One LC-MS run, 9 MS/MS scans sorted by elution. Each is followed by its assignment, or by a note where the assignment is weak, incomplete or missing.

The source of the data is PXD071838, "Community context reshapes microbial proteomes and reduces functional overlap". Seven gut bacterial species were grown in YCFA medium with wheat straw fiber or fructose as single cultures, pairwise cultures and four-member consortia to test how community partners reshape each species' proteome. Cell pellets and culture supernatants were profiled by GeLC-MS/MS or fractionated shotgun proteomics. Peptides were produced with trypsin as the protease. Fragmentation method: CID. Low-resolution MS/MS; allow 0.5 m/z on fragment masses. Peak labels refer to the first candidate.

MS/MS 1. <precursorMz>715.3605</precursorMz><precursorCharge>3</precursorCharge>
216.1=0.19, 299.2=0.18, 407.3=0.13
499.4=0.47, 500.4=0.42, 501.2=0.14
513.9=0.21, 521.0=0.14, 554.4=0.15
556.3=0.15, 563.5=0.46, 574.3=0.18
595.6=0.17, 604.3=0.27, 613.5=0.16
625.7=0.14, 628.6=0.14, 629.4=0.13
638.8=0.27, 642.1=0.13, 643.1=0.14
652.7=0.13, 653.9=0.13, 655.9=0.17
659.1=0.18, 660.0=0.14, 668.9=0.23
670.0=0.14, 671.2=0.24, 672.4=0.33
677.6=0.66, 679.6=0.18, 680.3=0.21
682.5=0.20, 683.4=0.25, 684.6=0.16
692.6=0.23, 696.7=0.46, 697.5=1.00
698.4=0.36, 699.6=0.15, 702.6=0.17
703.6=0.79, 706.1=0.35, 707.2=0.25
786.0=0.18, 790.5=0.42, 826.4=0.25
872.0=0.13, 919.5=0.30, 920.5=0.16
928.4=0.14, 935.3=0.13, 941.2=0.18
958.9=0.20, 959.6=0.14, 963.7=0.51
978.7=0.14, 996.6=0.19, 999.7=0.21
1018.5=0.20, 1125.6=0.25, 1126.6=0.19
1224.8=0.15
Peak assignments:
574.3: y(5)+
703.6: y(6)+
790.5: y(7)+
919.5: y(8)+
1018.5: y(9)+
697.5: y(12)++
958.9: y(16)++
513.9: b(8)++
1125.6: b(9)+
563.5: b(9)++
1224.8: b(10)+
677.6: b(11)++
963.7: b(16)++
556.3: y(5)-H2O+
920.5: y(8)+ iso1
1126.6: b(9)+ iso1
Top hit: NLQEQHIYVVESEENLAK selected as M+1
ID confidence: 0.95
Protein: Nitroreductase (SAMN02745229_04061, A0A1M6GB30) | Observed mass: 2143.060 Da (M+1 peak)

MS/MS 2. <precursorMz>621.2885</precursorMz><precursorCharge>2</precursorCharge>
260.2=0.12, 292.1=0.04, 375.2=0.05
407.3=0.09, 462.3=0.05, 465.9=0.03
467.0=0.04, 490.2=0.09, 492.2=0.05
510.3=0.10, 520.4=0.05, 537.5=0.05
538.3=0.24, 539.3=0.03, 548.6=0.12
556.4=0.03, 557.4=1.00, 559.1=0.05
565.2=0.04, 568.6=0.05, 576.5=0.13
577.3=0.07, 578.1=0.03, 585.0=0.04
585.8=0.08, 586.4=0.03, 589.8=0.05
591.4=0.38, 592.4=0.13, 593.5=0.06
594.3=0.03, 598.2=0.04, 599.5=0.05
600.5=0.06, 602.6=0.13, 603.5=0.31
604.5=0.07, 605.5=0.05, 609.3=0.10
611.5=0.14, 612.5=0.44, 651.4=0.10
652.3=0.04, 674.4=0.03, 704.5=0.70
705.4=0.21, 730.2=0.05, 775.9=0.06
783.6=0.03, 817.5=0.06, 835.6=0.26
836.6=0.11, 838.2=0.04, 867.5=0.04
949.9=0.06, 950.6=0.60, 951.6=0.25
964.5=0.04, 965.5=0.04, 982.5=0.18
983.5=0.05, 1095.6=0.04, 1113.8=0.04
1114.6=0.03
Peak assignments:
260.2: y(2)+
375.2: y(3)+
490.2: y(4)+
591.4: y(5)+
704.5: y(6)+
835.6: y(7)+
950.6: y(8)+
557.4: y(9)++
585.8: y(10)++
292.1: b(3)+
407.3: b(4)+
538.3: b(5)+
651.4: b(6)+
867.5: b(8)+
982.5: b(9)+
817.5: y(7)-H2O+
964.5: b(9)-H2O+
510.3: a(5)+
612.5: prec-H2O++
539.3: b(5)+ iso1
592.4: y(5)+ iso1
652.3: b(6)+ iso1
705.4: y(6)+ iso1
836.6: y(7)+ iso1
951.6: y(8)+ iso1
983.5: b(9)+ iso1
Top hit: AGYN[+0.9840]MLTDDIK
ID confidence: 0.99
Precursor error: -1.7 ppm | Protein: LPXTG-motif cell wall anchor domain-containing protein/fimbrial isopeptide formation D2 domain-containing protein (SAMN02745229_01516, A0A1M5YIL5) | Observed mass: 1240.562 Da

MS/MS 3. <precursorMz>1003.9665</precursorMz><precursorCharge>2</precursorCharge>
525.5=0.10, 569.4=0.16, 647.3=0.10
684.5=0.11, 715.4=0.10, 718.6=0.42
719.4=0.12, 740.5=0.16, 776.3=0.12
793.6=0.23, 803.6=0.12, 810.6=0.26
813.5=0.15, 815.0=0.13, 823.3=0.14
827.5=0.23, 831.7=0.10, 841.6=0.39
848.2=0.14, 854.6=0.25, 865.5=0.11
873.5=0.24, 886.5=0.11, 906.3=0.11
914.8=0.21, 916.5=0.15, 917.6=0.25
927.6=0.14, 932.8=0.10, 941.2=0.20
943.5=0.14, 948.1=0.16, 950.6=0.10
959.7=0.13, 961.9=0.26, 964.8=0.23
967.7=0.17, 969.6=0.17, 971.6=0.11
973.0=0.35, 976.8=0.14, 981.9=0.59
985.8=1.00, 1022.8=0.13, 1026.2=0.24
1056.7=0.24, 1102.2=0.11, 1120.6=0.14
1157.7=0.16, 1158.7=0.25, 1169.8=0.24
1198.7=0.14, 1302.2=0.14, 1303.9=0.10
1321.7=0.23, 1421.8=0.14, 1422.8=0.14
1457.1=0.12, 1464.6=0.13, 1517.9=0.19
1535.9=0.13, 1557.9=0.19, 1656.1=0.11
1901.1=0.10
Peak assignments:
740.5: y(6)+
841.6: y(7)+
969.6: y(8)+
1056.7: y(9)+
1157.7: y(10)+
1421.8: y(12)+
950.6: b(9)+
1517.9: y(13)-NH3+
831.7: b(8)-H2O+
1422.8: y(12)+ iso1
Top hit: GSVEVLTYTSQTYDEDAK selected as M+1
ID confidence: 0.90
Protein: Enterochelin esterase (SAMN02745229_01919, A0A1M5Z2G1) | Observed mass: 2005.918 Da (M+1 peak)

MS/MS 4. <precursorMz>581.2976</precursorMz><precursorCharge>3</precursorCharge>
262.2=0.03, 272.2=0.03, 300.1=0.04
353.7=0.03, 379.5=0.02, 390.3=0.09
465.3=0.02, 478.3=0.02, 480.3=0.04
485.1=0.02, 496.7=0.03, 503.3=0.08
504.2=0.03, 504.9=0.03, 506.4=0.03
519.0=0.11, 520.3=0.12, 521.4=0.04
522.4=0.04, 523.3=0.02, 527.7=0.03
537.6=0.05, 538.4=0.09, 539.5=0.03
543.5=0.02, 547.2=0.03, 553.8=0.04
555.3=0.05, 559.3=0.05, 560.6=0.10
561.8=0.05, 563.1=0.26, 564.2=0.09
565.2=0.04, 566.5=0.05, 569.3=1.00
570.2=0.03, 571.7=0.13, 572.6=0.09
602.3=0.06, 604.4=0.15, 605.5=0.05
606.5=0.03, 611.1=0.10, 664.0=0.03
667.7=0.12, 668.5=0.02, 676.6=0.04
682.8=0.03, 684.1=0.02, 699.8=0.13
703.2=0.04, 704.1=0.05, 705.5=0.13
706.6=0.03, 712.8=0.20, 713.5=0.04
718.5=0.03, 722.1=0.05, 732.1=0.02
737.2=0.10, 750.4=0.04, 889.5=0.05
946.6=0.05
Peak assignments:
262.2: y(2)+
390.3: y(3)+
503.3: y(4)+
604.4: y(5)+
705.5: y(6)+
889.5: b(8)+
519.0: b(9)++
569.3: b(10)++
560.6: b(10)-H2O++
611.1: b(11)-H2O++
272.2: a(2)+
504.2: y(4)+ iso1
605.5: y(5)+ iso1
706.6: y(6)+ iso1
Top hit: WLGGM[+15.9949]LTNFTTIQSR selected as M+1
ID confidence: 0.85
Protein: Small ribosomal subunit protein uS2 (rpsB, A0A1M5YT62) | Observed mass: 1740.871 Da (M+1 peak)

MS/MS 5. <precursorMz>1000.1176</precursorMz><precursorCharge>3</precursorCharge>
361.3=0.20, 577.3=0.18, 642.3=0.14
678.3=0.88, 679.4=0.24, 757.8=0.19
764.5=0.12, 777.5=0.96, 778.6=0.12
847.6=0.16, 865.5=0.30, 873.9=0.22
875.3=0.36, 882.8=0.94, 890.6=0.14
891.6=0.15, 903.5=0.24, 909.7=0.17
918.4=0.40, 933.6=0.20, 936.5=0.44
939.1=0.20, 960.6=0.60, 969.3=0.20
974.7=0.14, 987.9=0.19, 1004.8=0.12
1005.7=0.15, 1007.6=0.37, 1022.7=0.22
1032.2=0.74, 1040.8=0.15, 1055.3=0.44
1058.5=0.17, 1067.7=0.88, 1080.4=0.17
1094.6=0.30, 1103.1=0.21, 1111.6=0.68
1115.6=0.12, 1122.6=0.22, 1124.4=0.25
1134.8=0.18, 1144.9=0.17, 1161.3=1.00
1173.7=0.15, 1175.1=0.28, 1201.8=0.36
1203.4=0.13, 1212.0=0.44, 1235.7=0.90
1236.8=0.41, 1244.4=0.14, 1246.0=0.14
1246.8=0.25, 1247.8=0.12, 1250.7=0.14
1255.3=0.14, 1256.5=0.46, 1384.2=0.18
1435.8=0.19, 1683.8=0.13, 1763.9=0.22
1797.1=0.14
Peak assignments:
361.3: y(3)+
577.3: y(5)+
678.3: y(6)+
777.5: y(7)+
890.6: y(8)+
1235.7: y(11)+
875.3: y(16)++
939.1: y(17)++
1032.2: y(19)++
1067.7: y(20)++
1124.4: y(21)++
1256.5: y(23)++
865.5: b(8)+
936.5: b(9)+
1007.6: b(10)+
1122.6: b(11)+
1250.7: b(12)+
1435.8: b(14)+
1763.9: b(17)+
882.8: b(17)++
1055.3: b(20)++
1111.6: b(21)++
1161.3: b(22)++
1212.0: b(23)++
1255.3: b(24)++
1384.2: b(26)++
1058.5: y(20)-H2O++
847.6: b(8)-H2O+
918.4: b(9)-H2O+
1094.6: a(11)+
679.4: y(6)+ iso1
778.6: y(7)+ iso1
1236.8: y(11)+ iso1
Top hit: N[+0.9840]SEGVYTLAADQNADNVTEDIVTSEEGR
ID confidence: 0.80
Observed mass: 2997.331 Da

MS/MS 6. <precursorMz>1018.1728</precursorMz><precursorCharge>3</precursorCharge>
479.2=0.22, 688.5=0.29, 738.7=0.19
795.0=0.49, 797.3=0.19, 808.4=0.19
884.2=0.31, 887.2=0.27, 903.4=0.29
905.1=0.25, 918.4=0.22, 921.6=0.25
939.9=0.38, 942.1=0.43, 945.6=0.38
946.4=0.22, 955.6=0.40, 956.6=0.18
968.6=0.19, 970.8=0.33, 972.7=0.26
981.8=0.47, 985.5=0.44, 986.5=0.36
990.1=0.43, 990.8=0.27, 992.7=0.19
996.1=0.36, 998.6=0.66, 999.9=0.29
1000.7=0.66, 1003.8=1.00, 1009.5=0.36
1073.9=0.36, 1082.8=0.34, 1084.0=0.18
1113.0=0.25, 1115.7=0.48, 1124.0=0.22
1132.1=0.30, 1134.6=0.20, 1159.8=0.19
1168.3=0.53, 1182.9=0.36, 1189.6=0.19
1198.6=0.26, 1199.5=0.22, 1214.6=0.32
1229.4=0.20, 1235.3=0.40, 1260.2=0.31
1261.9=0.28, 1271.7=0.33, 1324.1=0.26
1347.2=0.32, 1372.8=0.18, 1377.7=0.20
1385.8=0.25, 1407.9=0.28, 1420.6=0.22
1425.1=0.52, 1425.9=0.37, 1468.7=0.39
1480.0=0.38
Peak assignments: no assignments
Top hit: unknown
Observed mass: 3051.497 Da

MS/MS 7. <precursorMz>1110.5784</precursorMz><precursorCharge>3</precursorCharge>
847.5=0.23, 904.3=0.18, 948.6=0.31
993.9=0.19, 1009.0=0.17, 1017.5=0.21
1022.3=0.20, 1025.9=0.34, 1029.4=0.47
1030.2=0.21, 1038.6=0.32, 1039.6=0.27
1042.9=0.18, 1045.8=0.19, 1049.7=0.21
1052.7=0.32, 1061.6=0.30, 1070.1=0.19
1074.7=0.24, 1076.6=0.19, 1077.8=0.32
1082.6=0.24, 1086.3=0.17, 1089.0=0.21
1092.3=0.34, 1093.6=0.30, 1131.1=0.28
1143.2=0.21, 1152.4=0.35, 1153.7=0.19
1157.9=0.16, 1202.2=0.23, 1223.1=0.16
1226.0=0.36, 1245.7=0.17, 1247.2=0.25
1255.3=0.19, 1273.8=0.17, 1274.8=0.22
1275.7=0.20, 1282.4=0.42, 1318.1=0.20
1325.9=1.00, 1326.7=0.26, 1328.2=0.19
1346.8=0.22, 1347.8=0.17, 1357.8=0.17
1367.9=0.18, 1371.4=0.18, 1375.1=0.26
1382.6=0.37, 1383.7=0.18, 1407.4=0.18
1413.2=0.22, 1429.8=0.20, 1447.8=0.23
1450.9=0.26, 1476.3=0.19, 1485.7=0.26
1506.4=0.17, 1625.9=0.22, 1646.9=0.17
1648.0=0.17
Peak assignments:
847.5: y(7)+
948.6: y(8)+
1061.6: y(9)+
1346.8: y(12)+
1447.8: y(13)+
1646.9: y(15)+
1152.4: y(21)++
1226.0: y(22)++
1282.4: y(23)++
1325.9: y(24)++
1382.6: y(25)++
1450.9: y(26)++
1367.9: b(12)+
1485.7: b(27)++
1429.8: y(13)-H2O+
1347.8: y(12)+ iso1
1648.0: y(15)+ iso1
Top hit: VLSEHLSLFIDLSEVAQTADVITDKEDNVK selected as M+1
ID confidence: 0.90
Other candidates: VLSEHLSLFIDLSEVAQ[+0.9840]TADVITDKEDNVK [0.10]
The extra dalton could be deamidation or an isotope peak.
Protein: DNA-directed RNA polymerase subunit alpha (rpoA, A0A1M5ZS54) | Observed mass: 3328.713 Da (M+1 peak)

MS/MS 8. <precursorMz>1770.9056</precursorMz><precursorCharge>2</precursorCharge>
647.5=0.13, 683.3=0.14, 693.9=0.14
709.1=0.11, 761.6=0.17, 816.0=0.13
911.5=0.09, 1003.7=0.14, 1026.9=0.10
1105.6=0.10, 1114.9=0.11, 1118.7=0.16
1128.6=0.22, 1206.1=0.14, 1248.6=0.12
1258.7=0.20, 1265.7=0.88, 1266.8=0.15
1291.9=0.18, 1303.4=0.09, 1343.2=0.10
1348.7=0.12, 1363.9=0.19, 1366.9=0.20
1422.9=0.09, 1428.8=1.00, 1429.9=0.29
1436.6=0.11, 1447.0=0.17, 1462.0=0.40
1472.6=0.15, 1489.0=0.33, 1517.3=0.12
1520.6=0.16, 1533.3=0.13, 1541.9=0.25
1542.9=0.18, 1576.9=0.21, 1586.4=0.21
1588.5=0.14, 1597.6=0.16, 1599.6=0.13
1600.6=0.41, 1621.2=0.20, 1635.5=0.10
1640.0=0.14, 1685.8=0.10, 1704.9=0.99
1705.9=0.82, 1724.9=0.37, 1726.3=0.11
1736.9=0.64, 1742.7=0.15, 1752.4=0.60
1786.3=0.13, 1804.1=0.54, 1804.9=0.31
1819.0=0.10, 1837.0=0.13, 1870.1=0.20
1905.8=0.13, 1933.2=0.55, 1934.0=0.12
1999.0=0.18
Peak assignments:
761.6: y(7)+
1003.7: y(9)+
1118.7: y(10)+
1265.7: y(11)+
1428.8: y(12)+
1541.9: y(13)+
1704.9: y(14)+
1804.1: y(15)+
1933.2: y(16)+
1685.8: y(29)++
1366.9: b(12)+
1736.9: b(16)+
1999.0: b(18)+
1348.7: b(12)-H2O+
1462.0: b(13)-H2O+
1819.0: b(17)-NH3+
1266.8: y(11)+ iso1
1429.9: y(12)+ iso1
1542.9: y(13)+ iso1
1705.9: y(14)+ iso1
1934.0: y(16)+ iso1
Top hit: AVFESTINVYELLGAEVYLYFDLEGFPITAR selected as M+1
ID confidence: 0.90
Protein: Multiple sugar transport system ATP-binding protein (SAMN02745229_02820, A0A1M5ZY59) | Observed mass: 3539.797 Da (M+1 peak)

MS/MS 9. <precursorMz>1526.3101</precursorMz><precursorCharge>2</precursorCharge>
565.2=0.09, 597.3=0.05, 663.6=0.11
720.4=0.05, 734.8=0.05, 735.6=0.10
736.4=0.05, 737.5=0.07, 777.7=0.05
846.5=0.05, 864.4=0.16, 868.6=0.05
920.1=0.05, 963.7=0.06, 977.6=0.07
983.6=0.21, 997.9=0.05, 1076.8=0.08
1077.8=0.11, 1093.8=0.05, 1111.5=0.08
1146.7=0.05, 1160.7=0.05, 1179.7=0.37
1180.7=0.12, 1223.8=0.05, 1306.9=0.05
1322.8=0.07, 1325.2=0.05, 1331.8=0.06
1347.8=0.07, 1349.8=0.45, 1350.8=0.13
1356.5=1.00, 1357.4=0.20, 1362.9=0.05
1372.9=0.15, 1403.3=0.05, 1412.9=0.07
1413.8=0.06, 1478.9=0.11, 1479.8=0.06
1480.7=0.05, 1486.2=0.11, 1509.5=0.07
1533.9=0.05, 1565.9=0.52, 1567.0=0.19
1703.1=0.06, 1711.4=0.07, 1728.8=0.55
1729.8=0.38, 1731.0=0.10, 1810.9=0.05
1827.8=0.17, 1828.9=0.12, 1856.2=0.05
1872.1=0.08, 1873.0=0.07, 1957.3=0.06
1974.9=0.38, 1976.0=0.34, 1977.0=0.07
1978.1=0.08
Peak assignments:
565.2: y(5)+
735.6: y(7)+
864.4: y(8)+
977.6: y(9)+
1179.7: y(11)+
1349.8: y(13)+
1478.9: y(14)+
1565.9: y(15)+
1728.8: y(16)+
1827.8: y(17)+
1974.9: y(18)+
1356.5: y(25)++
1412.9: y(26)++
663.6: b(6)+
777.7: b(7)+
963.7: b(9)+
1076.8: b(10)+
1223.8: b(11)+
1322.8: b(12)+
1486.2: b(13)+
1872.1: b(17)+
846.5: y(8)-H2O+
1331.8: y(13)-H2O+
1810.9: y(17)-NH3+
736.4: y(7)+ iso1
1180.7: y(11)+ iso1
1350.8: y(13)+ iso1
1479.8: y(14)+ iso1
1567.0: y(15)+ iso1
1729.8: y(16)+ iso1
1828.9: y(17)+ iso1
1873.0: b(17)+ iso1
1976.0: y(18)+ iso1
Top hit: ILIPLINEGIFVYSEGISDIEGIDTAMK selected as M+1
ID confidence: 0.99
Protein: 3-hydroxybutyryl-CoA dehydrogenase (SAMN02745229_03521, A0A1M6DHA0) | Observed mass: 3050.606 Da (M+1 peak)